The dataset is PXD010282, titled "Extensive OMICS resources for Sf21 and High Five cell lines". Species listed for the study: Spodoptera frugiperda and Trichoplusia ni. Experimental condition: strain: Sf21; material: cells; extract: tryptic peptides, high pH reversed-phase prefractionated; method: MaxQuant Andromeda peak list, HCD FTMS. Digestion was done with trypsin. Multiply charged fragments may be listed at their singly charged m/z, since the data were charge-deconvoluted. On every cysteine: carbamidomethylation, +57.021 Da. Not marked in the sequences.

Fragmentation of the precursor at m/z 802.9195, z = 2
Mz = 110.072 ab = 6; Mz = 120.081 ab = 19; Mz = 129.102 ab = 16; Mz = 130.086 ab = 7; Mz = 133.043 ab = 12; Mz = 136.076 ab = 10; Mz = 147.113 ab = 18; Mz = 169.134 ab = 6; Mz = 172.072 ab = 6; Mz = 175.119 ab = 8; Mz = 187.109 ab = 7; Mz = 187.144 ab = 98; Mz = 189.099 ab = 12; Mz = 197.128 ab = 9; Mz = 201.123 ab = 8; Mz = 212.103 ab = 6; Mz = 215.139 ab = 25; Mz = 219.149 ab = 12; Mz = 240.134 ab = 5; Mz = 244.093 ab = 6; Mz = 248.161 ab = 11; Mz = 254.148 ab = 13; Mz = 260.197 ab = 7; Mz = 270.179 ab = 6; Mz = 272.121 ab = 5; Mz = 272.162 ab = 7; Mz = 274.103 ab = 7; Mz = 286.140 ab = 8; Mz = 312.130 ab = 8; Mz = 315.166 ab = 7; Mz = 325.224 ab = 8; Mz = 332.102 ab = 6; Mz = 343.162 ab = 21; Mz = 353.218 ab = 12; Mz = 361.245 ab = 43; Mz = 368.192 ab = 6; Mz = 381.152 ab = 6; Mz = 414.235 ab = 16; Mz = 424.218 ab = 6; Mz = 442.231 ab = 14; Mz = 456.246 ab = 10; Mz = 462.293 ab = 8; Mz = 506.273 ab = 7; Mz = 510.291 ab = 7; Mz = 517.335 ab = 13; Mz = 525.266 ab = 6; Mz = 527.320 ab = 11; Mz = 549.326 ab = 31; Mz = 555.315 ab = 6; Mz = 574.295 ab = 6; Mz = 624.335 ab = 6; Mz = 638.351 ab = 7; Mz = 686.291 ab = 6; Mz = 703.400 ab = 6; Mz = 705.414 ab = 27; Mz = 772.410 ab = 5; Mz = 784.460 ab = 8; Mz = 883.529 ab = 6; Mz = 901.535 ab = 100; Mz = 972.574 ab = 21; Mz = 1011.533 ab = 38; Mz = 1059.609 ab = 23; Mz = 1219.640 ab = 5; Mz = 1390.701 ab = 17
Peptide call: TLGGGCSAPVGVSTTLK (0.50) / TLGGGCSAPVGVSTTIK (0.50)
Measured neutral mass: 1603.824 Da
Labelled peaks, taking the likeliest candidate: 147.11 -> y(1); 260.20 -> y(2); 361.25 -> y(3); 462.29 -> y(4); 549.33 -> y(5); 705.41 -> y(7); 901.54 -> y(9); 972.57 -> y(10); 1059.61 -> y(11); 1219.64 -> y(12); 1390.70 -> y(15); 215.14 -> b(2); 272.16 -> b(3); 129.10 -> y(1)-H2O; 130.09 -> y(1)-NH3; 883.53 -> y(9)-H2O; 197.13 -> b(2)-H2O; 254.15 -> b(3)-H2O; 368.19 -> b(5)-H2O; 686.29 -> b(8)-H2O; 187.14 -> a(2); 172.07 -> internal GGG; 187.11 -> internal VS; 332.10 -> internal GGGC; 353.22 -> internal PVGV; 133.04 -> Imm-C(cam)